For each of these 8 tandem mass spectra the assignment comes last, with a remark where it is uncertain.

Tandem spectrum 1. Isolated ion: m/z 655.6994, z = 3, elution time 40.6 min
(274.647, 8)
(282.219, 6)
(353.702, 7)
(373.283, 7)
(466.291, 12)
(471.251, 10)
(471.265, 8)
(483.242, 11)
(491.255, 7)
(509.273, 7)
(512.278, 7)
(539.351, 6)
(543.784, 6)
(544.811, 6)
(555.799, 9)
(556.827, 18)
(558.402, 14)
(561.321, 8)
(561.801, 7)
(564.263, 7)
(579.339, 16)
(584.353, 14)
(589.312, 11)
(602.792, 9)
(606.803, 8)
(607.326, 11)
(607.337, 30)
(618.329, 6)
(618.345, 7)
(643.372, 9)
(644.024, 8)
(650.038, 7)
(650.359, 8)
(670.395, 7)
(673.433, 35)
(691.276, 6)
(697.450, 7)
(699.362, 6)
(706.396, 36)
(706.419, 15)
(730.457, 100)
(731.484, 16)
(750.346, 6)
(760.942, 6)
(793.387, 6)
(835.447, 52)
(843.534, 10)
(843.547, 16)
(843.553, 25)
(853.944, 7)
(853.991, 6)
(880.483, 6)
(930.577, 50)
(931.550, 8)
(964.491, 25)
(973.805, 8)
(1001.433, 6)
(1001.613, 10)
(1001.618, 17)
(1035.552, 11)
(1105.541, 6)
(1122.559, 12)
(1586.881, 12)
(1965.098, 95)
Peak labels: b(7)(2+) 353.70, y(3) 373.28, internal-LVEE 471.25, y(11)-H2O(2+) 556.83, y(5) 558.40, b(6)-H2O 589.31, b(6) 607.33, b(12)(2+) 618.33, p-NH3(3+) 650.04, y(6) 673.43, b(7) 706.40, y(7) 730.46, b(8) 835.45, y(8) 843.53, y(9) 930.58, b(9) 964.49, y(10) 1001.61, b(11) 1122.56, y(15) 1586.88, p 1965.10
Proposed peptide: LGHADLVEEASLGDGKILK
Est. probability: 90%
Share of listed intensity explained: 56%

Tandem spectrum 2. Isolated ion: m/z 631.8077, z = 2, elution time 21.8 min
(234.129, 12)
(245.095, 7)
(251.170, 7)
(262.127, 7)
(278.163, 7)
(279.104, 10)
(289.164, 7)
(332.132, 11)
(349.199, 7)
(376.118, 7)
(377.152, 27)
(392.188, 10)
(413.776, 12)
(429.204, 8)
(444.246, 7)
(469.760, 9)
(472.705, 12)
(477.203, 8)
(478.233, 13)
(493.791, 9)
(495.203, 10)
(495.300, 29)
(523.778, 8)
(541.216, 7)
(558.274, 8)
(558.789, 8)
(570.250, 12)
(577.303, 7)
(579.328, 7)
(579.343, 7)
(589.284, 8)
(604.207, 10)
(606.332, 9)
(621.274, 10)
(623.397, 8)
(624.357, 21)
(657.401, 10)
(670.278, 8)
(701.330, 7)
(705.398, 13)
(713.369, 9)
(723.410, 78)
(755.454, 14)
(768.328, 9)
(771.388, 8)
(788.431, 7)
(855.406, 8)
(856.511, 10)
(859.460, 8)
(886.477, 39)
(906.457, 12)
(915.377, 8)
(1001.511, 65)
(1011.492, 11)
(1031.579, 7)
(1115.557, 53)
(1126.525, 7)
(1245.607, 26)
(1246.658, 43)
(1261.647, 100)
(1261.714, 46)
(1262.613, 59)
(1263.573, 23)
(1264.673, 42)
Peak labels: a(2) 234.13, b(2)-NH3 245.10, b(2) 262.13, b(3) 377.15, internal-YVE 392.19, internal-EYGK 478.23, y(4) 495.30, y(9)(2+) 558.27, y(5)-H2O 606.33, b(5)-H2O 621.27, y(6)-H2O 705.40, y(6) 723.41, b(6) 768.33, y(7) 886.48, y(8) 1001.51, y(9) 1115.56
Proposed peptide: FNDYVEYGKK
Est. probability: 99%
Share of listed intensity explained: 36%

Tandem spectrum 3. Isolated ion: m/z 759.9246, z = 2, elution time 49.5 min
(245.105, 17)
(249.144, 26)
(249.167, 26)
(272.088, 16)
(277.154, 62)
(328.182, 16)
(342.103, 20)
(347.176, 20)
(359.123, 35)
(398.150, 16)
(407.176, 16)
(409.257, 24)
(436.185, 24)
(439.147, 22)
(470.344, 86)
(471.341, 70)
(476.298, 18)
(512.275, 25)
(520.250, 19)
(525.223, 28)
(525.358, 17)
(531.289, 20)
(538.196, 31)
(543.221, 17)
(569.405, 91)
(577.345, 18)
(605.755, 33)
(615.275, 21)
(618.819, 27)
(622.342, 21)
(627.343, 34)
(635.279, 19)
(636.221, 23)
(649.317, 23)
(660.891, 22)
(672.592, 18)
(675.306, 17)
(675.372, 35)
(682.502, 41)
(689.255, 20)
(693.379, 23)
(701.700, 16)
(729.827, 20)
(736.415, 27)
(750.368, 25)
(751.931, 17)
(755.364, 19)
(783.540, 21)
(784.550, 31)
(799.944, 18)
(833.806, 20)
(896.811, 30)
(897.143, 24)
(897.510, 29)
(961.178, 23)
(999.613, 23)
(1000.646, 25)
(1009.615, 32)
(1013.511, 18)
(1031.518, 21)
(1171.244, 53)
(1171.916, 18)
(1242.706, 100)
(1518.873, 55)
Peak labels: a(2) 249.17, b(2) 277.15, y(4) 470.34, b(4) 520.25, y(5) 569.41, b(5) 635.28, y(6) 682.50, y(7) 783.54, y(9) 999.61, b(9)-H2O 1031.52, y(11) 1242.71
Proposed peptide: YINEDTTIVPLIK
Est. probability: 90%
Share of listed intensity explained: 28%

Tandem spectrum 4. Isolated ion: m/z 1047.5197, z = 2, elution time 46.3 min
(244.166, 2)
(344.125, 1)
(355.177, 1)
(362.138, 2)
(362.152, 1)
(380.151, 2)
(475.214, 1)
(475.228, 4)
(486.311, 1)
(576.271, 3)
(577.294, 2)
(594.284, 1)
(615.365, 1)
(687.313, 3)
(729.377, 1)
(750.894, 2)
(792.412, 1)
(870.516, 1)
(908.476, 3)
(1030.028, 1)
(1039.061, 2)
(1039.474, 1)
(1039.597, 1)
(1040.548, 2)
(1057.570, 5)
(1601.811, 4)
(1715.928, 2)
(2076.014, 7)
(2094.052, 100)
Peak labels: y(2) 244.17, b(3)-H2O 362.14, b(3) 380.15, b(4)-H2O 475.21, y(4) 486.31, b(5)-H2O 576.27, b(5) 594.28, y(5) 615.37, y(13)(2+) 750.89, y(14)-H2O(2+) 792.41, y(16)(2+) 908.48, y(9)-NH3 1040.55, y(9) 1057.57, y(14) 1601.81, p 2094.05
Proposed peptide: DYTLTESNIEEALENKPK
Est. probability: 90%
Share of listed intensity explained: 82%

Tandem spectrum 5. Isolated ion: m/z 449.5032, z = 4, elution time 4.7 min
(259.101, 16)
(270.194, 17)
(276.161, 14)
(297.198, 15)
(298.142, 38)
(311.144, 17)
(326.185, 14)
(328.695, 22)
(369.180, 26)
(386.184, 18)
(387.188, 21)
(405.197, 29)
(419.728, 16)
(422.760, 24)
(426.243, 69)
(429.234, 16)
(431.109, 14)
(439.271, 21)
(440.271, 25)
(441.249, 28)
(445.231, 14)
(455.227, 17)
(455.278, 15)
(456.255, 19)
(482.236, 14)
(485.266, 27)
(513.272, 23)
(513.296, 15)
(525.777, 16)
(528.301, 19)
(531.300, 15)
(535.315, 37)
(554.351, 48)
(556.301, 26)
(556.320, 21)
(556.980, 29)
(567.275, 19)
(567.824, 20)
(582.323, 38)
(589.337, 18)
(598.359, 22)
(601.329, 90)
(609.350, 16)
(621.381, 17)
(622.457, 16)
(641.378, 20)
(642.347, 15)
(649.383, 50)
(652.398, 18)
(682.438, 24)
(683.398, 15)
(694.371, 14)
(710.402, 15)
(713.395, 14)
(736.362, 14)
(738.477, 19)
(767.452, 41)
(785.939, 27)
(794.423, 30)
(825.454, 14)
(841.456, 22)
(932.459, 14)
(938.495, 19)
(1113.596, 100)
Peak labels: y(2) 276.16, b(3) 297.20, b(4) 426.24, internal-PASEK 513.27, y(15)(3+) 556.32, b(11)-NH3(2+) 589.34, y(5) 601.33, b(6) 682.44, y(15)-NH3(2+) 825.45, y(7)-NH3 841.46, y(10) 1113.60
Proposed peptide: KPAEKKPASEKPVEEK
Est. probability: 90%
Share of listed intensity explained: 26% | Protein match: Histone H2B.11 (At5g59910, P40283) | Organism: Arabidopsis thaliana

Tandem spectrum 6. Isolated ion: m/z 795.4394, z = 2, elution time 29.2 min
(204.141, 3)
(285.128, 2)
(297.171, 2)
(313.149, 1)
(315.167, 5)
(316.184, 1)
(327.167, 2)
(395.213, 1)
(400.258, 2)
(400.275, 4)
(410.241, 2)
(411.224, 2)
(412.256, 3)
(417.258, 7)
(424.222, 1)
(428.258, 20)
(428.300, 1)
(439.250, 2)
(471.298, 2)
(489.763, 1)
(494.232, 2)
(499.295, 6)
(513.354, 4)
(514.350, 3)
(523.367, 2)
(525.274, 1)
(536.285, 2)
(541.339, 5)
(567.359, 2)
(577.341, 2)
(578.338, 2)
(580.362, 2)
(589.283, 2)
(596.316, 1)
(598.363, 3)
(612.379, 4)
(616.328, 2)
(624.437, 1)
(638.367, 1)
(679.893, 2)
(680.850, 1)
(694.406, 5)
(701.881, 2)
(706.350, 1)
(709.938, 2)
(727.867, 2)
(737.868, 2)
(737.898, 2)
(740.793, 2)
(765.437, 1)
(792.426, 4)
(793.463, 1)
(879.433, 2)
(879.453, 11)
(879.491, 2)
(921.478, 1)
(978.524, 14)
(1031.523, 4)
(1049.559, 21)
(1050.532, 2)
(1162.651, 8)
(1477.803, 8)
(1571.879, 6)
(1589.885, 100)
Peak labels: y(2) 204.14, b(3) 315.17, a(4) 400.26, b(4)-H2O 410.24, b(4)-NH3 411.22, y(5) 417.26, b(4) 428.26, y(10)(2+) 489.76, y(11)(2+) 525.27, b(5) 541.34, b(6) 612.38, y(13)(2+) 638.37, b(7)-NH3 694.41, y(8) 792.43, y(9) 879.43, y(10) 978.52, y(11)-H2O 1031.52, y(11) 1049.56, y(12) 1162.65, p 1589.89
Proposed peptide: ISNIIAVSSC[Carbamidomethyl]KGGVGK
Est. probability: 90%
Share of listed intensity explained: 66% | Protein match: Fe-S cluster assembly factor HCF101, chloroplastic (HCF101, Q6STH5) | Organism: Arabidopsis thaliana

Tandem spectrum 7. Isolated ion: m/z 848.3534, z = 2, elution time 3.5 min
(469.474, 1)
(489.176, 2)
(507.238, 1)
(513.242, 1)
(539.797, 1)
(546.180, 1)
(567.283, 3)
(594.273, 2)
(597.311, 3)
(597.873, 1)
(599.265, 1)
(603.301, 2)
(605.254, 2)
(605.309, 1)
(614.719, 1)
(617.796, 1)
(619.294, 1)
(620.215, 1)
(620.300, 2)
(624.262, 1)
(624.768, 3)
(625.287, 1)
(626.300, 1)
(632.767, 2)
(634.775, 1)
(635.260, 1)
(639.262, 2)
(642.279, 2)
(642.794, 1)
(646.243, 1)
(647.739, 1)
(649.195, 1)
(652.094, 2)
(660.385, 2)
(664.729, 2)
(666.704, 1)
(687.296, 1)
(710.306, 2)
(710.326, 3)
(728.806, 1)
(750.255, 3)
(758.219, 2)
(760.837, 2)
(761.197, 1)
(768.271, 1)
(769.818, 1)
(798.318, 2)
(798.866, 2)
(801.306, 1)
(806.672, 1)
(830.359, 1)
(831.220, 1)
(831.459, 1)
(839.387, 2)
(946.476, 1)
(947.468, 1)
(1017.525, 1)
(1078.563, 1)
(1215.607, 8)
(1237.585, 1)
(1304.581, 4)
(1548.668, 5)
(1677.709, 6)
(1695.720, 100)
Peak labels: y(5)-H2O 546.18, b(7) 660.39, y(7) 750.26, b(11) 946.48, b(15) 1304.58, b(17) 1548.67, p 1695.72
Proposed peptide: SASKKASGGGDADGDDEE
Est. probability: 60%

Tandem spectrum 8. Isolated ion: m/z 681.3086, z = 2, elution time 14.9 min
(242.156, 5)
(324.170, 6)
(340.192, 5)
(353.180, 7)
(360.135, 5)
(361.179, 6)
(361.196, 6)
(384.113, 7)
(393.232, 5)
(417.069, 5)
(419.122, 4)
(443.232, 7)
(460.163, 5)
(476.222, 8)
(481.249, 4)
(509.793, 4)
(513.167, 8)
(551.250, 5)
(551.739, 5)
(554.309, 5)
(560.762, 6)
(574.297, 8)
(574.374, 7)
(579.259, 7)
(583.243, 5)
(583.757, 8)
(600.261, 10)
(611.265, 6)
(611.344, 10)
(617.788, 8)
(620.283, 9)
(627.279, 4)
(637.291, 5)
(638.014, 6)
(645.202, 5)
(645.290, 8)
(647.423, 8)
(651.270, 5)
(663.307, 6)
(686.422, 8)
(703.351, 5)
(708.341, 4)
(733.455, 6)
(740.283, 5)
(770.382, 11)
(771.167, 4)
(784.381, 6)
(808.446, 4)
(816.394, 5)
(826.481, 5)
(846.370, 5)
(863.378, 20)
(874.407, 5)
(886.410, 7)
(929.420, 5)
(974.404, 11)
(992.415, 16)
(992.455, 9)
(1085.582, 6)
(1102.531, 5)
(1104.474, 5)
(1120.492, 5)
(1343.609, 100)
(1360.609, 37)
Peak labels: b(3)-NH3 353.18, y(3) 361.18, y(4)-NH3 443.23, b(4)-H2O 481.25, y(9)-H2O(2+) 551.74, y(5) 574.30, y(7) 863.38, y(8)-H2O 974.40, y(8) 992.42
Proposed peptide: QLQEC[Carbamidomethyl]ENVGER
Est. probability: 90%
Share of listed intensity explained: 15%

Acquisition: Derived from Arabidopsis thaliana. Conditions of this sample: material: seedlings; time: 10 days; extract: anti-GFP immunoprecipitation. The digestion used trypsin. The measurements used timsTOF Pro as the mass spectrometer and CID for fragmentation.